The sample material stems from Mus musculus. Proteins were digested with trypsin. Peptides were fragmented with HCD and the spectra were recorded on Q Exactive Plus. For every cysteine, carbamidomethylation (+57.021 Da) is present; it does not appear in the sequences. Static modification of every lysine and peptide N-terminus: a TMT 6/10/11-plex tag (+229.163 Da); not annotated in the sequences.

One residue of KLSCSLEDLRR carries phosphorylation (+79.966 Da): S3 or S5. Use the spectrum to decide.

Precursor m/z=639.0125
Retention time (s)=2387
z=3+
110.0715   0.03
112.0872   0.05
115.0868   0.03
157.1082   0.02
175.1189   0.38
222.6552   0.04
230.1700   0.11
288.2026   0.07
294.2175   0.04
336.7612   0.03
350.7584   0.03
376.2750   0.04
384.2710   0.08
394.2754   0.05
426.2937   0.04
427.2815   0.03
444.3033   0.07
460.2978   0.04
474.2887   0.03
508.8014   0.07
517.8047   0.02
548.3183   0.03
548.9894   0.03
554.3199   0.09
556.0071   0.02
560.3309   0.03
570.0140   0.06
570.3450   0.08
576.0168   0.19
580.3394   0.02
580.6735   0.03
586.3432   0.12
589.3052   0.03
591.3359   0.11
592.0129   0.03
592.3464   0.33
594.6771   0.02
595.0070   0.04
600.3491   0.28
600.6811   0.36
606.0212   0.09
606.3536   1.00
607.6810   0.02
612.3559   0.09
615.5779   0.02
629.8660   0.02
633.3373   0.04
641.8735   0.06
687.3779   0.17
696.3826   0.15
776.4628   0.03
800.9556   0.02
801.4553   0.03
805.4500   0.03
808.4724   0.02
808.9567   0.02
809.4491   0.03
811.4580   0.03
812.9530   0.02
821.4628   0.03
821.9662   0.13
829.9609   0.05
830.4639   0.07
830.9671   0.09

Modification site S5, peptide KLSCS[Phospho]LEDLRR. The ions b(3)^2 at 394.2754 and b(4)^2 at 474.2887 fit S5 and not S3.

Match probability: 0.98
Peaks accounted for:
- 175.12: y(1)
- 444.30: y(3)
- 222.66: y(3)^2
- 801.46: y(6)
- 294.22: b(1)^2
- 350.76: b(2)^2
- 394.28: b(3)^2
- 474.29: b(4)^2
- 157.11: y(1)-H2O
- 426.29: y(3)-H2O
- 427.28: y(3)-NH3
- 508.80: b(5)-H3PO4^2
- 629.87: b(7)-H3PO4^2
- 687.38: b(8)-H3PO4^2
- 821.97: b(10)-H3PO4^2
- 606.35: precursor-H3PO4^3
- 633.34: precursor-NH3^3
- 112.09: Imm-R-NH3
- 230.17: cleaved tag